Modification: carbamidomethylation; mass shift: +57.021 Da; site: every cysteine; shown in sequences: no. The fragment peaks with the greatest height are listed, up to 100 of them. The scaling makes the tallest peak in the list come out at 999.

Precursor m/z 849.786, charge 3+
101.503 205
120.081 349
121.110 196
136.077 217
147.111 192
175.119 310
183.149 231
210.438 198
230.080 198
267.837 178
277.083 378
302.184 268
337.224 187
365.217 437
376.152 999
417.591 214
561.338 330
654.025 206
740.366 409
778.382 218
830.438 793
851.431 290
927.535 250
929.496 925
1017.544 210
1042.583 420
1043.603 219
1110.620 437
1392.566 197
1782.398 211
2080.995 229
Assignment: M[Oxidation]EVPGPLPVINNDLIVDELQVAR - 0.90
Modified residues: oxidation on M1; Molecular formula: C112H187N29O36S; Matched intensity: 50%; Bond coverage: 7 of 22; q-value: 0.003; From protein: indole-3-glycerol-phosphate synthase (PTTT1_LOCUS53522, A0A8J9X990); Protein positions: 190-212; Precursor neutral mass: 2546.336 Da
Peak labels: 175.119: y1 | 277.083: b2 | 365.217: int. PGPL | 376.152: b3 | 561.338: int. PGPLPV | 740.366: b7 | 830.438: y7 | 929.496: y8 | 1042.583: y9

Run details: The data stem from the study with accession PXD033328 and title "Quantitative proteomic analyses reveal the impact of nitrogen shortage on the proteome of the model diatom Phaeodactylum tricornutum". This one is from Phaeodactylum tricornutum. 20 µg protein stacked in NuPAGE gel, in-gel trypsin digestion, tip-based strong cation exchange into 4 fractions, C18 desalting; nanoLC (Reprosil C18, 140 min gradient) on Q Exactive HF, data-dependent MS/MS. Recorded for this sample: strain: Pt1 CCMP2561; material: cells; time: 7 days. The protease here was trypsin. Instrument and fragmentation method: Q Exactive HF, HCD.